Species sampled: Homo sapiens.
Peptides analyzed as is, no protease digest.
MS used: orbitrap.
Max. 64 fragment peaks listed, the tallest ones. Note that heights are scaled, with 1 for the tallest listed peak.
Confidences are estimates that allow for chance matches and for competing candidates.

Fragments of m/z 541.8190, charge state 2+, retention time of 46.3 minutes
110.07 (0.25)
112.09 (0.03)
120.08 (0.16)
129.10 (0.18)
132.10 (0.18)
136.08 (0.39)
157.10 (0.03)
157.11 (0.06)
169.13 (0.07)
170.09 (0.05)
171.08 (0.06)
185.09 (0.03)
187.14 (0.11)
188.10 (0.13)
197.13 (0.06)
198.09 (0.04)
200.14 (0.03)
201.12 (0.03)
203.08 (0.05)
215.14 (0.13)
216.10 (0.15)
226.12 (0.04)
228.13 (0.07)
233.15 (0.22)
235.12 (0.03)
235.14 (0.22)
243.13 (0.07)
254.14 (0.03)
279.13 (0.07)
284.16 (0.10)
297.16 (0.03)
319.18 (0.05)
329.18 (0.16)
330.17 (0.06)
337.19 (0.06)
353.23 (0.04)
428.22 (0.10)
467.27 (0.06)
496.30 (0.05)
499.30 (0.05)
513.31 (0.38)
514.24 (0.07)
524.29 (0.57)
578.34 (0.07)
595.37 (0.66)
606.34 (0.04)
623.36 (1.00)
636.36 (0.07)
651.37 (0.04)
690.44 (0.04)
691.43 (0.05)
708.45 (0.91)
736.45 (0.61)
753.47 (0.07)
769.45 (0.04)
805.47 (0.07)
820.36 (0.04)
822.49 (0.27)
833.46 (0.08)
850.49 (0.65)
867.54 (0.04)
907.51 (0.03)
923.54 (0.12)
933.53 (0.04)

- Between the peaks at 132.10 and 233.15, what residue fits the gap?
  The two peaks differ by 101.05; this matches threonine (T), residue mass 101.05.

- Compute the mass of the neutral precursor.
  1081.623 Da, the result of (m/z minus 1.00728) times 2.

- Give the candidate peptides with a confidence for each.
  #1 RPVNGVINTL (99%)

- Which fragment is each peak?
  {"immonium R-NH3": 112.09, "int(GV-CO)": 129.10, "y1+": 132.10, "int(GV)": 157.10, "int(PV-CO)": 169.13, "int(NT-CO)": 188.10, "int(PV)": 197.13, "int(NT-H2O)": 198.09, "int(IN-CO)": 200.14, "y2-H2O+": 215.14, "int(NT)": 216.10, "int(IN)": 228.13, "y2+": 233.15, "b5-NH3++": 254.14, "y3-H2O+": 329.18, "y3-NH3+": 330.17, "b3+": 353.23, "b4+": 467.27, "a5+": 496.30, "b5+": 524.29, "a6+": 595.37, "b6-NH3+": 606.34, "b6+": 623.36, "a7+": 708.45, "b7+": 736.45, "a8+": 822.49, "b8-NH3+": 833.46, "b8+": 850.49, "b9-H2O+": 933.53}

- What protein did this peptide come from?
  KAT8 regulatory NSL complex subunit 1 (KANSL1, Q7Z3B3), residues 543 to 552.

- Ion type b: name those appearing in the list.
  b3, b4, b5, b6, b7 and b8.

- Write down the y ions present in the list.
  y1 and y2.